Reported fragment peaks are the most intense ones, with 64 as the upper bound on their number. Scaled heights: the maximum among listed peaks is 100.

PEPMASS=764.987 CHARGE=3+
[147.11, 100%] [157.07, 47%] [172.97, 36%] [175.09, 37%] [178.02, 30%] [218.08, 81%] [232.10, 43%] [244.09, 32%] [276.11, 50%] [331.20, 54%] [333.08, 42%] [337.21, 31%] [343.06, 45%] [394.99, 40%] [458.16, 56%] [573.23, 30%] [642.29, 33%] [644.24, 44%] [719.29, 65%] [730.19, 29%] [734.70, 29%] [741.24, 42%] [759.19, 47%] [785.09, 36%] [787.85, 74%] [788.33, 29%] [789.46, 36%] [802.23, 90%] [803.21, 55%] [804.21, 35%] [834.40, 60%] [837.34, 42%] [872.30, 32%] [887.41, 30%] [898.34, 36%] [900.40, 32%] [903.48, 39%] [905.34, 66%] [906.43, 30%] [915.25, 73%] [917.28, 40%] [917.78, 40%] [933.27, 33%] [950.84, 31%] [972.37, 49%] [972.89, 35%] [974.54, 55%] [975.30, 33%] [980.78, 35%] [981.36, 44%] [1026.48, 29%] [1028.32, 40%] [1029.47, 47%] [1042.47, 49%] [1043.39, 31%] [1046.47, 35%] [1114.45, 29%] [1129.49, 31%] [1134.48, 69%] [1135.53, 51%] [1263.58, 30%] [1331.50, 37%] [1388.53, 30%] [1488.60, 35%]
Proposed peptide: [+43.0058]-LSTDC[+57.0215]VDADGSSHADGAEWTR
Posterior probability: 85%
Chemical formula: C91H137N29O39S; Share of listed intensity explained: 27%; Backbone bonds with an ion: 9 of 20; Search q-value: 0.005; Precursor neutral mass: 2291.939 Da; Order not shown by the fragments: T3-D4, V6-S11, H13-A14, D15-W19
Identified fragments:
[147.11, 100%](unassigned) [157.07, 47%](b1) [172.97, 36%](unassigned) [175.09, 37%](y1) [178.02, 30%](unassigned) [218.08, 81%](unassigned) [232.10, 43%](unassigned) [244.09, 32%](b2) [276.11, 50%](y2) [331.20, 54%](unassigned) [333.08, 42%](unassigned) [337.21, 31%](unassigned) [343.06, 45%](unassigned) [394.99, 40%](unassigned) [458.16, 56%](unassigned) [573.23, 30%](y4-H2O) [642.29, 33%](unassigned) [644.24, 44%](unassigned) [719.29, 65%](y6 or b6) [730.19, 29%](y14++ or b14++) [734.70, 29%](unassigned) [741.24, 42%](unassigned) [759.19, 47%](precursor-H2O+++) [785.09, 36%](unassigned) [787.85, 74%](y15++ or b15++) [788.33, 29%](unassigned) [789.46, 36%](unassigned) [802.23, 90%](unassigned) [803.21, 55%](unassigned) [804.21, 35%](unassigned) [834.40, 60%](y7) [837.34, 42%](y16++) [872.30, 32%](unassigned) [887.41, 30%](unassigned) [898.34, 36%](unassigned) [900.40, 32%](unassigned) [903.48, 39%](unassigned) [905.34, 66%](y8 or b8) [906.43, 30%](unassigned) [915.25, 73%](unassigned) [917.28, 40%](y17++) [917.78, 40%](unassigned) [933.27, 33%](unassigned) [950.84, 31%](unassigned) [972.37, 49%](unassigned) [972.89, 35%](unassigned) [974.54, 55%](unassigned) [975.30, 33%](unassigned) [980.78, 35%](unassigned) [981.36, 44%](unassigned) [1026.48, 29%](unassigned) [1028.32, 40%](unassigned) [1029.47, 47%](unassigned) [1042.47, 49%](y9) [1043.39, 31%](y9 isotope) [1046.47, 35%](unassigned) [1114.45, 29%](unassigned) [1129.49, 31%](y10) [1134.48, 69%](unassigned) [1135.53, 51%](unassigned) [1263.58, 30%](unassigned) [1331.50, 37%](unassigned) [1388.53, 30%](y13 or b13) [1488.60, 35%](unassigned)

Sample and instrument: The digesting enzyme was trypsin. Fragmentation | HCD. Fragments were measured at unit resolution, so match them within 0.5 m/z.